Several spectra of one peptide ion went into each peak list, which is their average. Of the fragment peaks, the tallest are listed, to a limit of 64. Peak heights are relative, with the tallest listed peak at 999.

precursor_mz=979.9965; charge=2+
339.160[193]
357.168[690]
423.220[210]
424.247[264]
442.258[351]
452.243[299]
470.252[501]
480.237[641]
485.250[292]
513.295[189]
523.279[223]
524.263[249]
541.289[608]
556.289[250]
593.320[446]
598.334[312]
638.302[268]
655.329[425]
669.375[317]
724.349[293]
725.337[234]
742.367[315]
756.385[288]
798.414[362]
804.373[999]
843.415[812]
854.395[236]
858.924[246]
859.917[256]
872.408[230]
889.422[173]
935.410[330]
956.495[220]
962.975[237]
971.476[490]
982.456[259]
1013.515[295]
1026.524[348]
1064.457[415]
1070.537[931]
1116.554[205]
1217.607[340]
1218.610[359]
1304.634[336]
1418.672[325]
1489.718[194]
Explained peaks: 423.220 (y3 +FEK); 480.237 (y4 +G); 593.320 (y5 +L); 756.385 (y6 +Y); 843.415 (y7 +S); 956.495 (y8 +I); 1013.515 (y9 +G); 1070.537 (y10 +G); 1217.607 (y11 +F); 1304.634 (y12 +S); 1418.672 (y13 +N); 1489.718 (y14 +A); 858.924 (y16^2+ +NL); 357.168 (b3 +ELN); 470.252 (b4 +L); 541.289 (b5 +A); 655.329 (b6 +N); 742.367 (b7 +S); 889.422 (b8 +F); 1116.554 (b11 +GGI); 339.160 (b3-H2O); 452.243 (b4-H2O); 523.279 (b5-H2O); 524.263 (b5-NH3); 638.302 (b6-NH3); 724.349 (b7-H2O); 725.337 (b7-NH3); 872.408 (b8-NH3); 442.258 (a4); 513.295 (a5); 971.476 (parent-NH3^2+); 1218.610 (y11 iso1)
Best hit: ELNLANSFGGISYLGFEK
Posterior probability: 99%
Modified residues: none
Chemical formula: C90H135N21O28
Calculated mass: 1957.9785 Da
Share of listed intensity explained: 70%
Bond coverage: 14 of 17
Residues whose order the peaks leave open: E1-L2, F16-K18

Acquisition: Source species: Zea mays. Note that fragmentation was by CID.